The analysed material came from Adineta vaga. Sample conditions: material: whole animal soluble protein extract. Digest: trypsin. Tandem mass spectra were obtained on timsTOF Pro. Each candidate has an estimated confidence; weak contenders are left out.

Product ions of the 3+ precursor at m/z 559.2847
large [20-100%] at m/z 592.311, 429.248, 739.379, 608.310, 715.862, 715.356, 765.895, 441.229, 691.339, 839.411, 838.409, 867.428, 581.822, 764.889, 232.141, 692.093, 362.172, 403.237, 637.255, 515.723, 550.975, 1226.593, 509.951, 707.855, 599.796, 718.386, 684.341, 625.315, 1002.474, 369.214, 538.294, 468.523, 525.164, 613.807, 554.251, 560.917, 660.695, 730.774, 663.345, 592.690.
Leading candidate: FVDVYK(cam)QFYPQGK
Estimated probability: 75%
Alternatives: anything else, probability 25%
Precursor neutral mass: 1674.832 Da
Peak identities: 362.172 b3 | 429.248 y4 | 592.311 y5 | 599.796 y9-NH3^2 | 608.310 y9^2 | 715.356 y11^2 | 715.862 y11^2 isotope | 739.379 y6 | 764.889 y12^2 | 867.428 y7